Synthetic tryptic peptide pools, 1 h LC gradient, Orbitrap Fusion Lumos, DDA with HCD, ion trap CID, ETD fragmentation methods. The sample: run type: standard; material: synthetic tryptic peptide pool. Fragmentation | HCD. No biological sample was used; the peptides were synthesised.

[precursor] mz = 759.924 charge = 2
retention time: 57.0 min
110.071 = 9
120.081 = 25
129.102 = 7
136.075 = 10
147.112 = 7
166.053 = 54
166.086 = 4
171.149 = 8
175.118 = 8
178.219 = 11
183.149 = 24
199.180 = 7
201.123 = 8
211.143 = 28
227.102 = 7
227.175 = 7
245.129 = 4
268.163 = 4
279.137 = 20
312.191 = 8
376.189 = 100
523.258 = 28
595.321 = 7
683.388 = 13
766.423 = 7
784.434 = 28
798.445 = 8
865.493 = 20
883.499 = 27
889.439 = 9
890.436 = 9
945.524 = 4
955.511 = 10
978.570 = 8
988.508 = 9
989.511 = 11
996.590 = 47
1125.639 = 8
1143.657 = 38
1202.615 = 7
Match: VVSLFHTVIFPLM[Oxidation]
Certainty: firm
PTMs: oxidation on M13 | Calculated mass: 1517.8316 Da | Intensity explained: 80% | Order not fixed by the main ion series: V1-H6
Explained peaks:
110.071 = 9 = Imm-H
120.081 = 25 = Imm-F
129.102 = 7 = unassigned
136.075 = 10 = unassigned
147.112 = 7 = unassigned
166.053 = 54 = y1
166.086 = 4 = unassigned
171.149 = 8 = a2
175.118 = 8 = unassigned
178.219 = 11 = unassigned
183.149 = 24 = int. PL-CO
199.180 = 7 = unassigned
201.123 = 8 = int. SL
211.143 = 28 = int. PL
227.102 = 7 = unassigned
227.175 = 7 = unassigned
245.129 = 4 = int. FP
268.163 = 4 = b3-H2O
279.137 = 20 = y2
312.191 = 8 = y3-CH4SO
376.189 = 100 = y3
523.258 = 28 = y4
595.321 = 7 = unassigned
683.388 = 13 = b6
766.423 = 7 = b7-H2O
784.434 = 28 = b7
798.445 = 8 = unassigned
865.493 = 20 = b8-H2O
883.499 = 27 = b8
889.439 = 9 = unassigned
890.436 = 9 = unassigned
945.524 = 4 = unassigned
955.511 = 10 = y8-H2O
978.570 = 8 = b9-H2O
988.508 = 9 = unassigned
989.511 = 11 = unassigned
996.590 = 47 = b9
1125.639 = 8 = b10-H2O
1143.657 = 38 = b10
1202.615 = 7 = unassigned